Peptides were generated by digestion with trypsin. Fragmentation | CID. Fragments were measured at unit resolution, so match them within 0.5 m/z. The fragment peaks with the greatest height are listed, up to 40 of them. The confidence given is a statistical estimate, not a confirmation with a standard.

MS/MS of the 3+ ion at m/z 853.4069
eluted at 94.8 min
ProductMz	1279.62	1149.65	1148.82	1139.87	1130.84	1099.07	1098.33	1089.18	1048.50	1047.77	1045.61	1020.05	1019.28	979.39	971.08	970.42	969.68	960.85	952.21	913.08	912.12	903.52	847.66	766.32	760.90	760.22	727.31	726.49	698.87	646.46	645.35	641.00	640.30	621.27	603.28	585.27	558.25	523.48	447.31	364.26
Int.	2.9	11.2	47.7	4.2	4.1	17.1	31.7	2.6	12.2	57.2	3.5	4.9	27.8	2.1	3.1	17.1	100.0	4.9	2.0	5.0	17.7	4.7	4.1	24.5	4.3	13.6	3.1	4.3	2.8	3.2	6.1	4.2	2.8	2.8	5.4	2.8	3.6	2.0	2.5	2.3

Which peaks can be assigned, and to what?
y5 = 558.25, y6 = 645.35, y10 = 1045.61, y17 2+ = 912.12, y18 2+ = 969.68, y19 2+ = 1019.28, y20 2+ = 1047.77, y20 3+ = 698.87, y21 2+ = 1098.33, y22 2+ = 1148.82, y22 3+ = 766.32, b3 = 364.26, b6 = 621.27, b9 = 979.39, y21-H2O 2+ = 1089.18, y22-H2O 3+ = 760.22, b4-H2O = 447.31, b6-H2O = 603.28, y6 13C = 646.46

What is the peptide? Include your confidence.
VYTTGVDENANDAYSDVVSGTRPK (prob. 99%)

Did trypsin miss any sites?
The peptide contains none.

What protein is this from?
Transporter (B9G79_13605, A0A1Z3NAS7, Bdellovibrio bacteriovorus), residues 332 to 355.

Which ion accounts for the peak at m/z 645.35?
m/z 645.35 is due to y6, that is, the last 6 residues (SGTRPK), charge 1+.

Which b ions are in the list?
b3, b6 and b9.